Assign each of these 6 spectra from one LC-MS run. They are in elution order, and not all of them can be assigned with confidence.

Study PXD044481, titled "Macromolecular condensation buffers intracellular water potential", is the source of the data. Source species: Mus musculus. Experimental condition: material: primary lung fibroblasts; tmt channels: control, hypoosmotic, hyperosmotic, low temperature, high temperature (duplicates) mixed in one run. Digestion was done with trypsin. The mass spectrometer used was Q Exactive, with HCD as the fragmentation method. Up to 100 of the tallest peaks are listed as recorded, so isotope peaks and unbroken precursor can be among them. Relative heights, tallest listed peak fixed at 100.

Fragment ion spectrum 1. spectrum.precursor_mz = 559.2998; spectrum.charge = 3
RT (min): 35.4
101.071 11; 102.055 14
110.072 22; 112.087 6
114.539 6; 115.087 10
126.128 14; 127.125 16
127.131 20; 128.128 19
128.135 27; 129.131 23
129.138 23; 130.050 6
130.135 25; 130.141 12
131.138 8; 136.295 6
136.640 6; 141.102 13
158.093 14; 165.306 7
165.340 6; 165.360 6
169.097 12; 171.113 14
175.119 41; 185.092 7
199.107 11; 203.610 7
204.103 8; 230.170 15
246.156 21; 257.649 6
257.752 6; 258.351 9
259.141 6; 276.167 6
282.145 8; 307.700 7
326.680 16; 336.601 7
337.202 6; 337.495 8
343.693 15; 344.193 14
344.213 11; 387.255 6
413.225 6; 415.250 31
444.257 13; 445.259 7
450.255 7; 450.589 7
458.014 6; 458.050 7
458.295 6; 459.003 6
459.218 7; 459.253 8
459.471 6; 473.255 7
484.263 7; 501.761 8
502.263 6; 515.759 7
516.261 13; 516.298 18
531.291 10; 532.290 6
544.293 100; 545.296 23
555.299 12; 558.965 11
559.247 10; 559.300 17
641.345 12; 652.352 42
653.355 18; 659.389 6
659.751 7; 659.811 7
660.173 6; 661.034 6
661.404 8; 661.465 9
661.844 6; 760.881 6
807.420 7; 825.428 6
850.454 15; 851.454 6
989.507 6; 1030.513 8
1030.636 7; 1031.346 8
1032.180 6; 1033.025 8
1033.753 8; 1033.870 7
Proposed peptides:
- (tmt)-NAEPPSPTPAAHTR via the M+1 peak (very high, 99%)
Modifications: a TMT 6/10/11-plex tag on the N-terminus
Theoretical neutral mass: 1673.8688 Da
Matched intensity: 58%
Taxon: Mus musculus
Assigned peaks: imm(E) = 102.06 | imm(H) = 110.07 | imm(R-NH3) = 112.09 | tag reporter = 126.13 | tag reporter = 127.13 | tag reporter = 127.13 | tag reporter = 128.13 | tag reporter = 128.14 | tag reporter = 129.13 | tag reporter = 129.14 | tag reporter = 130.14 | tag reporter = 130.14 | tag reporter = 131.14 | y1-NH3 = 158.09 | y1 = 175.12 | whole tag = 230.17 | y2-NH3 = 259.14 | y2 = 276.17 | int PPS = 282.15 | y6²⁺ = 326.68 | b1 = 344.21 | a2 = 387.26 | y3 = 413.23 | b2 = 415.25 | y4 = 484.26 | a3 = 516.30 | b3 = 544.29 | b3 M+1 = 545.30 | y5 = 555.30 | p³⁺ = 558.97 | p³⁺ M+1 = 559.30 | b4 = 641.35 | y6 = 652.35 | y6 M+1 = 653.36 | b6-H2O = 807.42 | b6 = 825.43 | y8 = 850.45 | y8 M+1 = 851.45

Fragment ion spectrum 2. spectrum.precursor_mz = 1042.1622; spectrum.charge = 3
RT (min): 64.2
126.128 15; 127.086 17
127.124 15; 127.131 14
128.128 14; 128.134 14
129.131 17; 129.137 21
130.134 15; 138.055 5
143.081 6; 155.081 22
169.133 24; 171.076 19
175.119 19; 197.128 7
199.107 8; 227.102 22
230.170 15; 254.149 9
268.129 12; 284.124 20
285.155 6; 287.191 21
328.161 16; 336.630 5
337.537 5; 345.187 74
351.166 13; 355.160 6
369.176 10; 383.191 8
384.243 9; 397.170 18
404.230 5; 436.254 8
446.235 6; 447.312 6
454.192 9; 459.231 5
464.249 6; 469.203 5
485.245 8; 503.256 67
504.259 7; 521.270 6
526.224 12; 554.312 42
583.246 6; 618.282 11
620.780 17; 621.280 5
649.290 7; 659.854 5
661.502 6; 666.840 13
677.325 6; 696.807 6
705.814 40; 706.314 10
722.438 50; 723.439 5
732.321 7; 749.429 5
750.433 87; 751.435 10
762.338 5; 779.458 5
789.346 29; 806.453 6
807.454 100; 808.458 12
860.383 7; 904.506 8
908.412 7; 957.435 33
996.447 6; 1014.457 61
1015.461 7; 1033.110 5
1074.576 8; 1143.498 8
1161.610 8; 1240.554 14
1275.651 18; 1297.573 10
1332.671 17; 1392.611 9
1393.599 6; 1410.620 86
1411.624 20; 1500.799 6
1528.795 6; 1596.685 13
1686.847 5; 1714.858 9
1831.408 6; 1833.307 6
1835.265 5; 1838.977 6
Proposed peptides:
- (tmt)-GPP(ox)GPVGPP(ox)GSNGPVGEP(ox)GPEGPAGNDGTP(ox)GR (moderate, 70%)
Assigned peaks: tag reporter = 126.13 | int GP-CO = 127.09 | tag reporter = 127.12 | tag reporter = 127.13 | tag reporter = 128.13 | tag reporter = 128.13 | tag reporter = 129.13 | tag reporter = 129.14 | tag reporter = 130.13 | int P(ox)G-CO = 143.08 | int GP = 155.08 | int PV-CO = 169.13 | int P(ox)G = 171.08 | y1 = 175.12 | int PV = 197.13 | int PE-CO = 199.11 | int PE = 227.10 | whole tag = 230.17 | int GPV = 254.15 | int PP(ox)G = 268.13 | int GPE = 284.12 | b1 = 287.19 | y3-NH3 = 328.16 | y3 = 345.19 | int PP(ox)GS = 355.16 | int PVGE = 383.19 | b2 = 384.24 | int EP(ox)GP = 397.17 | y4 = 446.24 | int P(ox)GPEG = 454.19 | int PP(ox)GPV = 464.25 | int PP(ox)GSN = 469.20 | y5-H2O = 485.25 | y5 = 503.26 | y5 M+1 = 504.26 | int PP(ox)GPVG = 521.27 | int PP(ox)GSNG = 526.22 | b4 = 554.31 | y6 = 618.28 | y13²⁺ = 620.78 | y13²⁺ M+1 = 621.28 | y14²⁺ = 649.29 | y15-H2O²⁺ = 696.81 | y15²⁺ = 705.81 | y15²⁺ M+1 = 706.31 | a6 = 722.44 | a6 M+1 = 723.44 | y7 = 732.32 | b6 = 750.43 | b6 M+1 = 751.44 | a7 = 779.46 | y8 = 789.35 | b7 = 807.45 | b7 M+1 = 808.46 | y9 = 860.38 | b8 = 904.51 | y10 = 957.44 | y11-H2O = 996.45 | y11 = 1014.46 | y11 M+1 = 1015.46 | b10 = 1074.58 | y12 = 1143.50 | b11 = 1161.61 | y13 = 1240.55 | b12 = 1275.65 | y14 = 1297.57 | b13 = 1332.67 | y15-H2O = 1392.61 | y15 = 1410.62 | y15 M+1 = 1411.62 | a15 = 1500.80 | b15 = 1528.80 | y17 = 1596.69 | b17 = 1714.86

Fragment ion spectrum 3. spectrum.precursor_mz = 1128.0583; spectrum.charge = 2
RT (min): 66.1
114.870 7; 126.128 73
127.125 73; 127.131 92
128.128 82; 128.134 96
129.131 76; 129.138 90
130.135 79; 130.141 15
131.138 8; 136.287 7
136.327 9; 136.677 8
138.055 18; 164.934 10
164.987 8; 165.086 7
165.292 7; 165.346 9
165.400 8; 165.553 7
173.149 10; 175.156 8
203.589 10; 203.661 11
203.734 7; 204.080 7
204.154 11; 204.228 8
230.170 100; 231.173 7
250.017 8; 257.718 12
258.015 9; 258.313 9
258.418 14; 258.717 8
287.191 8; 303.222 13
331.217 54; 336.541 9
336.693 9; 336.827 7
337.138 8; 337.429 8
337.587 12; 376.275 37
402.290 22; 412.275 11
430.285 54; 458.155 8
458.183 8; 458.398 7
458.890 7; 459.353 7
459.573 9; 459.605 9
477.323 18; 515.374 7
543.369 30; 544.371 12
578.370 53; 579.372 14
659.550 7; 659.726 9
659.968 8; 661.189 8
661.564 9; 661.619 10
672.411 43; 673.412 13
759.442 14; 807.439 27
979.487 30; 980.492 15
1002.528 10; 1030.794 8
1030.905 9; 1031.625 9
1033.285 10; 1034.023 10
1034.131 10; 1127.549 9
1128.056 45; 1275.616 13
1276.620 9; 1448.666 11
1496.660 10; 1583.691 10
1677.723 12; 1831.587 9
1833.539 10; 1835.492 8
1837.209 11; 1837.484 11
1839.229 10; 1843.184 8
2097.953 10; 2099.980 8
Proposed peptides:
- (tmt)-TVLESGGETGDGDNDTTK(tmt) via the M+1 peak (very high, 99%)
Modifications: a TMT 6/10/11-plex tag on the N-terminus and a TMT 6/10/11-plex tag on K18
Theoretical neutral mass: 2253.1014 Da
Matched intensity: 69%
Taxon: Mus musculus
Assigned peaks: tag reporter = 126.13 | tag reporter = 127.13 | tag reporter = 127.13 | tag reporter = 128.13 | tag reporter = 128.13 | tag reporter = 129.13 | tag reporter = 129.14 | tag reporter = 130.14 | tag reporter = 130.14 | tag reporter = 131.14 | whole tag = 230.17 | whole tag M+1 = 231.17 | a1 = 303.22 | b1 = 331.22 | y1 = 376.28 | a2 = 402.29 | b2-H2O = 412.28 | b2 = 430.29 | y2 = 477.32 | a3 = 515.37 | b3 = 543.37 | b3 M+1 = 544.37 | y3 = 578.37 | y3 M+1 = 579.37 | b4 = 672.41 | b4 M+1 = 673.41 | b5 = 759.44 | y5 = 807.44 | y7 = 979.49 | y7 M+1 = 980.49 | b8 = 1002.53 | p²⁺ = 1127.55 | p²⁺ M+1 = 1128.06 | b11 = 1275.62 | b11 M+1 = 1276.62

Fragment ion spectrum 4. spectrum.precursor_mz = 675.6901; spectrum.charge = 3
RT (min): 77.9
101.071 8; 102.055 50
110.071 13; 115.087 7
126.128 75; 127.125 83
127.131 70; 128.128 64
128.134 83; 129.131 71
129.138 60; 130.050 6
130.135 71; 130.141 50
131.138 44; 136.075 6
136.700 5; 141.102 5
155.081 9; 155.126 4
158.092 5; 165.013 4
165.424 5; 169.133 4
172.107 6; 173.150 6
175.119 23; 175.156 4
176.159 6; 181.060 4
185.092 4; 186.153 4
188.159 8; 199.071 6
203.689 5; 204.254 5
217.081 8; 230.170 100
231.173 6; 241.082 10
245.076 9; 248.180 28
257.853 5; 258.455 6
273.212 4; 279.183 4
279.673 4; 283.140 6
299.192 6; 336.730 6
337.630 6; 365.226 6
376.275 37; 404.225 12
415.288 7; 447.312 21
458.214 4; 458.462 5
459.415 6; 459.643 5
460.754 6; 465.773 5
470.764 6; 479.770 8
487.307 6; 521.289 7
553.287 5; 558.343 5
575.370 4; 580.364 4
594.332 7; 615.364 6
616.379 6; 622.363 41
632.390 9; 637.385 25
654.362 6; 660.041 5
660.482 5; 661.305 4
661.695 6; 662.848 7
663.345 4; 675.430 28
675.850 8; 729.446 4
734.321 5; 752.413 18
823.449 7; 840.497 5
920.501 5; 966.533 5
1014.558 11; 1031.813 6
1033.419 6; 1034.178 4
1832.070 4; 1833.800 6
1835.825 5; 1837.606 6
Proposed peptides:
- (tmt)-RC(cam)PTLTM(ox)PAN(deam)GGFK(tmt) (very high, 99%)
Modifications: a TMT 6/10/11-plex tag on the N-terminus, carbamidomethylation on C2, oxidation on M7, deamidation on N10 and a TMT 6/10/11-plex tag on K14
Theoretical neutral mass: 2024.0589 Da
Matched intensity: 60%
Taxon: Mus musculus
Assigned peaks: tag reporter = 126.13 | tag reporter = 127.13 | tag reporter = 127.13 | tag reporter = 128.13 | tag reporter = 128.13 | tag reporter = 129.13 | tag reporter = 129.14 | tag reporter = 130.14 | tag reporter = 130.14 | tag reporter = 131.14 | whole tag = 230.17 | whole tag M+1 = 231.17 | y1 = 376.28 | y7²⁺ = 460.75 | b6-H2O²⁺ = 470.76 | b6²⁺ = 479.77 | b7²⁺ = 553.29 | y3 = 580.36 | a3 = 615.36 | y4 = 637.39 | p-CH4SO³⁺ = 654.36 | y5 = 752.41 | y6 = 823.45 | y7 = 920.50

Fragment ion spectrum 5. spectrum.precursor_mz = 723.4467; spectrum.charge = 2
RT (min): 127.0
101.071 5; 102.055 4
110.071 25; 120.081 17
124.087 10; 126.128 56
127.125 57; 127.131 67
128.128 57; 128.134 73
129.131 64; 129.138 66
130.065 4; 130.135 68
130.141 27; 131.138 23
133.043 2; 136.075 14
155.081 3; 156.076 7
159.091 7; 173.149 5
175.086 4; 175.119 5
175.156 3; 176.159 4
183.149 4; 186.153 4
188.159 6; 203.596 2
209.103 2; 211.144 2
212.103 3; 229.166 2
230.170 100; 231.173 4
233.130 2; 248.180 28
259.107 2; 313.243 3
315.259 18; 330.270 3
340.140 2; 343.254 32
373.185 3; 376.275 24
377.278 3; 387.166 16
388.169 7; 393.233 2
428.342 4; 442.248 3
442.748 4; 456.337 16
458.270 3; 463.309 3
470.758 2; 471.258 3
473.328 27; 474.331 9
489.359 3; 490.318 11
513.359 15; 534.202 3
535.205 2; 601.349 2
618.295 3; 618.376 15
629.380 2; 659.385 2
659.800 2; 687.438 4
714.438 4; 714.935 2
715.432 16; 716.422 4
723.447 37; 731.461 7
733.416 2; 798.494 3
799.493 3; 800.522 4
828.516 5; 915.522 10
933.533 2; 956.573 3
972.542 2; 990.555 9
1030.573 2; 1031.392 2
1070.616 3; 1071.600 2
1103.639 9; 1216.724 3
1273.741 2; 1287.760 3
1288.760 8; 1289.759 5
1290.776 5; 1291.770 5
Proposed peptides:
- (tmt)-LLGW(ox)IQNK(tmt) (high, 90%)
Modifications: a TMT 6/10/11-plex tag on the N-terminus, oxidation on W4 and a TMT 6/10/11-plex tag on K8
Theoretical neutral mass: 1444.8808 Da
Matched intensity: 73%
Assigned peaks: imm(Q) = 101.07 | tag reporter = 126.13 | tag reporter = 127.13 | tag reporter = 127.13 | tag reporter = 128.13 | tag reporter = 128.13 | tag reporter = 129.13 | tag reporter = 129.14 | tag reporter = 130.14 | tag reporter = 130.14 | tag reporter = 131.14 | imm(W) = 159.09 | whole tag = 230.17 | whole tag M+1 = 231.17 | a1 = 315.26 | b1 = 343.25 | int LGW(ox) = 373.19 | y1 = 376.28 | y1 M+1 = 377.28 | a2 = 428.34 | b2 = 456.34 | y2 = 490.32 | b3 = 513.36 | y3-NH3 = 601.35 | y3 = 618.38 | a4 = 687.44 | p-H2O²⁺ = 714.44 | p-H2O²⁺ M+1 = 714.94 | b4 = 715.43 | p²⁺ = 723.45 | y4 = 731.46 | a5 = 800.52 | b5 = 828.52 | y5 = 933.53 | b6 = 956.57 | y6 = 990.56 | b7 = 1070.62 | y7 = 1103.64

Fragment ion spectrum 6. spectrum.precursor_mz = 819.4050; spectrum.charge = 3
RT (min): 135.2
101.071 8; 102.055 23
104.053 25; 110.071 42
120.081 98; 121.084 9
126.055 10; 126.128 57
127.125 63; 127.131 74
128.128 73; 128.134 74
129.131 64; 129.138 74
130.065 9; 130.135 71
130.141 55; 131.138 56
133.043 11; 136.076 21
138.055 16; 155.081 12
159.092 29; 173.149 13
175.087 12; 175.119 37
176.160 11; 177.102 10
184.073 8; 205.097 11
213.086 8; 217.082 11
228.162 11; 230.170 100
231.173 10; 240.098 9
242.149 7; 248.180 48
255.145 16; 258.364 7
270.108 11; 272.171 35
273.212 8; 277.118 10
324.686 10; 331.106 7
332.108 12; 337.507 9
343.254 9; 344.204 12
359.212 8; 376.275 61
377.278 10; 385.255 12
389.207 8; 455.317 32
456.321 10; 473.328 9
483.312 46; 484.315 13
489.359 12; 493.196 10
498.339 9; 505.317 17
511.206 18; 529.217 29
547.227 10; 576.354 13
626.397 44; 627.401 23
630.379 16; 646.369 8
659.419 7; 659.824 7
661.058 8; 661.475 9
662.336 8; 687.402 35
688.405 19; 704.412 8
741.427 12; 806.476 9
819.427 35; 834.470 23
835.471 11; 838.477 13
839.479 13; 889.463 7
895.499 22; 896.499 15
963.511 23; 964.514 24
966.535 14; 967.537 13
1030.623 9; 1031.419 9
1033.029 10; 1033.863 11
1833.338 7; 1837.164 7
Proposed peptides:
- (tmt)-M(ox)AVFGFEMSEDAGPDGALLPR via the M+1 peak (moderate, 70%)
- (tmt)-MAVFGFEM(ox)SEDAGPDGALLPR via the M+1 peak (very low, 20%)
Taxon: Mus musculus
Assigned peaks (top candidate): imm(E) = 102.06 | imm(M) = 104.05 | imm(F) = 120.08 | imm(F) M+1 = 121.08 | tag reporter = 126.13 | tag reporter = 127.13 | tag reporter = 127.13 | tag reporter = 128.13 | tag reporter = 128.13 | tag reporter = 129.13 | tag reporter = 129.14 | tag reporter = 130.14 | tag reporter = 130.14 | tag reporter = 131.14 | y1 = 175.12 | whole tag = 230.17 | whole tag M+1 = 231.17 | int GAL = 242.15 | y2-NH3 = 255.15 | int GPD = 270.11 | y2 = 272.17 | int SED = 332.11 | y3 = 385.26 | b3-CH4SO = 483.31 | b3-CH4SO M+1 = 484.32 | y4 = 498.34 | y6 = 626.40 | y6 M+1 = 627.40 | b4-CH4SO = 630.38 | b5-CH4SO = 687.40 | b5-CH4SO M+1 = 688.41 | y7 = 741.43 | b6-CH4SO = 834.47 | b6-CH4SO M+1 = 835.47 | y8 = 838.48 | y8 M+1 = 839.48 | y9 = 895.50 | y9 M+1 = 896.50 | b7-CH4SO = 963.51 | b7-CH4SO M+1 = 964.51 | y10 = 966.54 | y10 M+1 = 967.54